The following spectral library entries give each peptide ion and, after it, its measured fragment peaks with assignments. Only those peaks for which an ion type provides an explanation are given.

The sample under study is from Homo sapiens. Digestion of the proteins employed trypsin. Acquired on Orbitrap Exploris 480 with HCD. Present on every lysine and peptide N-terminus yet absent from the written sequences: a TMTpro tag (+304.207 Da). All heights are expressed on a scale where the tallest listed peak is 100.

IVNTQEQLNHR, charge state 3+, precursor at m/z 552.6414
110.071(33%) <imm(H)>
112.087(7%) <imm(R-17)>
158.093(8%) <y1-17>
175.119(56%) <y1>
198.087(6%) <NT-18 internal>
212.103(6%) <TQ-18 internal>
214.119(3%) <VN internal>
216.098(6%) <NT internal>
230.114(6%) <TQ internal>
240.098(6%) <QE-18 internal>
252.109(4%) <NH internal>
258.109(4%) <QE internal>
295.151(8%) <y2-17>
305.215(30%) <tag ion>
312.178(12%) <y2>
325.672(3%) <y5-17^2+>
390.304(27%) <a1>
409.194(10%) <y3-17>
418.298(100%) <b1>
426.221(18%) <y3>
489.372(5%) <a2>
517.367(59%) <b2>
522.279(6%) <y4-17>
539.305(22%) <y4>
603.415(4%) <a3>
631.410(44%) <b3>
650.336(9%) <y5-17>
667.363(23%) <y5>
714.446(5%) <b4-18>
732.458(7%) <b4>
778.396(6%) <y6-18>
779.380(6%) <y6-17>
796.406(31%) <y6>
907.439(11%) <y7-17>
924.465(9%) <y7>
1025.515(5%) <y8>
Confidence: 99%

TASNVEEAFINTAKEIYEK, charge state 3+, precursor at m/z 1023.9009
120.081(77%) <imm(F)>
136.076(39%) <imm(Y)>
159.076(17%) <AS internal>
202.082(17%) <SN internal>
305.215(90%) <tag ion>
406.262(58%) <b1>
451.320(100%) <y1>
477.300(28%) <b2>
564.330(27%) <b3>
580.361(29%) <y2>
678.374(89%) <b4>
709.426(16%) <y6^2+>
743.424(62%) <y3>
777.443(31%) <b5>
856.513(29%) <y4>
906.486(42%) <b6>
985.548(26%) <y5>
1035.529(43%) <b7>
1106.562(60%) <b8>
1107.583(17%) <b15^2+>
1253.639(25%) <b9>
Confidence: 99%

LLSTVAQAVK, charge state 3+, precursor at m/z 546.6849
143.118(8%) <VA-28 internal>
171.113(6%) <VA internal>
172.108(6%) <AQ-28 internal>
200.103(24%) <AQ internal>
271.140(7%) <AQA internal>
305.215(33%) <tag ion>
390.304(13%) <a1>
418.299(62%) <b1>
451.320(100%) <y1>
503.387(4%) <a2>
531.383(41%) <b2>
550.388(52%) <y2>
600.404(30%) <b3-18>
618.414(40%) <b3>
621.425(42%) <y3>
691.467(7%) <a4>
701.452(77%) <b4-18>
719.462(75%) <b4>
732.460(8%) <y4-17>
749.484(5%) <y4>
790.536(7%) <a5>
800.519(9%) <b5-18>
818.532(17%) <b5>
820.521(5%) <y5>
889.569(15%) <b6>
Confidence: 99%

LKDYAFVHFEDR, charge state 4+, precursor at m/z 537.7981
110.071(100%) <imm(H)>
112.087(5%) <imm(R-17)>
120.081(68%) <imm(F)>
136.076(32%) <imm(Y)>
158.093(6%) <y1-17>
175.119(42%) <y1>
209.140(2%) <VH-28 internal>
237.135(5%) <VH internal>
249.123(5%) <FE-28 internal>
257.140(10%) <HF-28 internal>
273.120(7%) <y2-17>
277.119(3%) <FE internal>
285.135(11%) <HF internal>
290.146(20%) <y2>
305.215(11%) <tag ion>
352.162(16%) <y5^2+>
384.203(5%) <FVH internal>
390.304(3%) <a1>
418.299(8%) <b1>
419.189(12%) <y3>
425.804(6%) <b2^2+>
483.318(49%) <b3^2+>
529.203(4%) <HFED internal>
548.337(6%) <KD internal>
549.230(3%) <y4-17>
564.849(27%) <b4^2+>
566.257(45%) <y4>
600.368(34%) <b5^2+>
673.902(12%) <b6^2+>
686.289(6%) <y5-17>
703.316(40%) <y5>
802.384(14%) <y6>
949.453(11%) <y7>
1020.490(7%) <y8>
1183.553(4%) <y9>
1298.582(4%) <y10>
Confidence: 99%